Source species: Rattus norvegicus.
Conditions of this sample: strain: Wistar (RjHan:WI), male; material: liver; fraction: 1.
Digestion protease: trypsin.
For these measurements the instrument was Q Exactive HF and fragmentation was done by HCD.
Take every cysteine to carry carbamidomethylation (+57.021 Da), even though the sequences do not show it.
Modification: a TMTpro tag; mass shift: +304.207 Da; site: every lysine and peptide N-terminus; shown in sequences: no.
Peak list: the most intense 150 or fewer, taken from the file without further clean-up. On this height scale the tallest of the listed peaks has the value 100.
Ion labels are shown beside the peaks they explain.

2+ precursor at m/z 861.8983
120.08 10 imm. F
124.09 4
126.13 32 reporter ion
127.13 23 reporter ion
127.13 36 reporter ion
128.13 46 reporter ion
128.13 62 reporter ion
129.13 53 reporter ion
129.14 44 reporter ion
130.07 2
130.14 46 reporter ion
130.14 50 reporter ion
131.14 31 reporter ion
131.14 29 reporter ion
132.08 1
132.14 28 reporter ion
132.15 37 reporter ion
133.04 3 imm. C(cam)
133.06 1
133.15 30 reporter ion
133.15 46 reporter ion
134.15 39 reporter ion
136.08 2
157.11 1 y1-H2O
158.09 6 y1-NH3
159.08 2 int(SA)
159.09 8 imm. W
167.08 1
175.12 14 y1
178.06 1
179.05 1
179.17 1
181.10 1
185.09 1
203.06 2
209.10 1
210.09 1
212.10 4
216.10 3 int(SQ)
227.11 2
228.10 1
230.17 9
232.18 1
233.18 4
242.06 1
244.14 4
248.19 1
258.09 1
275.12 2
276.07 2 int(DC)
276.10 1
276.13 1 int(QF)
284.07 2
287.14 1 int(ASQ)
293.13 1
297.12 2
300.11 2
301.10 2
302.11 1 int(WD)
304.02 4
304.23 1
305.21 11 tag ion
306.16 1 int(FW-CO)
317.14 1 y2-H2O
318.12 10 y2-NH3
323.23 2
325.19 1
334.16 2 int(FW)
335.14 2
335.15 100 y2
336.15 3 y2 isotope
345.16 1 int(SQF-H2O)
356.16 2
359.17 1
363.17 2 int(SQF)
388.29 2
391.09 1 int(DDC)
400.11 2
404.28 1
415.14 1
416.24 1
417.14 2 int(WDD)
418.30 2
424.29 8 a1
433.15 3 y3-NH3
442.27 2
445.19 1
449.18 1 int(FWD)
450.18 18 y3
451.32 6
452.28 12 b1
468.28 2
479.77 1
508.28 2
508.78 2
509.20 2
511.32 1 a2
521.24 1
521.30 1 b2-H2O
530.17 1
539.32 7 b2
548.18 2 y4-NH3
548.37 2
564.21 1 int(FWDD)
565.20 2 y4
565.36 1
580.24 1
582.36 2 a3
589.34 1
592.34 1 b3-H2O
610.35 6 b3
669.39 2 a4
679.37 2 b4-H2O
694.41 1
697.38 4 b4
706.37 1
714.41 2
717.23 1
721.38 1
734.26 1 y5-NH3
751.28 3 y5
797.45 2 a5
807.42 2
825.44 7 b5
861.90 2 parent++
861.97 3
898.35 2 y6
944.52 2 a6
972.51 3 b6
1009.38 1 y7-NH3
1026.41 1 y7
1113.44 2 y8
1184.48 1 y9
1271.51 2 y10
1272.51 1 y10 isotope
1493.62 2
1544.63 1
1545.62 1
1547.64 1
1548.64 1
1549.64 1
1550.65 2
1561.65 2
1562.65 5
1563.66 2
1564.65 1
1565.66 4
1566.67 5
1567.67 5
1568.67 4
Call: FSASQFWDDCR
Probability correct: 0.99
Modifications: only the fixed ones
Elemental formula: C70[13C]7H108N18[15N]2O23S
Theoretical neutral mass: 1721.7792 Da
Explained intensity: 86%
Bond coverage: 10 of 10
Order taken from the database: none